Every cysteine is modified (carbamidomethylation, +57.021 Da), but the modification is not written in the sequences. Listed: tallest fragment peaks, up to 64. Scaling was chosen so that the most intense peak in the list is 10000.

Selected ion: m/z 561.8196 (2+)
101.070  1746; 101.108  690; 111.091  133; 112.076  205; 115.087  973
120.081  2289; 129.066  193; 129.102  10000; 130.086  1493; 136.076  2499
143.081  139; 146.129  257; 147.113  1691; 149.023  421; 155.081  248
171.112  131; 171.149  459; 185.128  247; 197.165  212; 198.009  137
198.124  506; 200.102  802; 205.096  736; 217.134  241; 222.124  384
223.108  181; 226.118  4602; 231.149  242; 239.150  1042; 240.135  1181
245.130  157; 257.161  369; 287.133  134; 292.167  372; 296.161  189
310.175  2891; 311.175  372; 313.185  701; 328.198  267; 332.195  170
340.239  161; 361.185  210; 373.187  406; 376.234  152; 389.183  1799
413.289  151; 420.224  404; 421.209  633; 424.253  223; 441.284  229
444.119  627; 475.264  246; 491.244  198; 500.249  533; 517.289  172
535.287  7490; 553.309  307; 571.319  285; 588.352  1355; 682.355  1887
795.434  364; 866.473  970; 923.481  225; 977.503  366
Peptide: KQAIFPQYK
Confidence: 99%
PTMs: none
Formula: C54H83N13O13
Calculated monoisotopic mass: 1121.6233 Da
Mass error: +1.2 ppm
Intensity explained: 87%
Backbone bonds with an ion: 6 of 8
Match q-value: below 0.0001
Source protein: Aldehyde-alcohol dehydrogenase (adhE, A0A0B7H3C5)
Residues: 756-764
Neutral mass: 1121.625 Da
Fragment matches:
101.070  1746 Q immonium; 101.108  690 a1; 111.091  133 unassigned; 112.076  205 unassigned; 115.087  973 unassigned
120.081  2289 F immonium; 129.066  193 unassigned; 129.102  10000 y1-18; 130.086  1493 y1-17; 136.076  2499 Y immonium
143.081  139 unassigned; 146.129  257 unassigned; 147.113  1691 y1; 149.023  421 unassigned; 155.081  248 unassigned
171.112  131 unassigned; 171.149  459 unassigned; 185.128  247 internal AI; 197.165  212 unassigned; 198.009  137 unassigned
198.124  506 internal PQ-28; 200.102  802 internal QA; 205.096  736 unassigned; 217.134  241 internal FP-28; 222.124  384 unassigned
223.108  181 unassigned; 226.118  4602 internal PQ; 231.149  242 unassigned; 239.150  1042 b2-18; 240.135  1181 b2-17
245.130  157 internal FP; 257.161  369 b2; 287.133  134 unassigned; 292.167  372 y2-18; 296.161  189 unassigned
310.175  2891 y2; 311.175  372 b3-17; 313.185  701 internal QAI; 328.198  267 b3; 332.195  170 internal AIF
340.239  161 unassigned; 361.185  210 unassigned; 373.187  406 internal FPQ; 376.234  152 unassigned; 389.183  1799 internal PQY
413.289  151 a4; 420.224  404 y3-18; 421.209  633 y3-17; 424.253  223 b4-17; 441.284  229 b4
444.119  627 unassigned; 475.264  246 unassigned; 491.244  198 unassigned; 500.249  533 unassigned; 517.289  172 unassigned
535.287  7490 y4; 553.309  307 parent-17^2; 571.319  285 b5-17; 588.352  1355 b5; 682.355  1887 y5
795.434  364 y6; 866.473  970 y7; 923.481  225 unassigned; 977.503  366 y8-17

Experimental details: Digested with trypsin. Spectrometer: Q Exactive.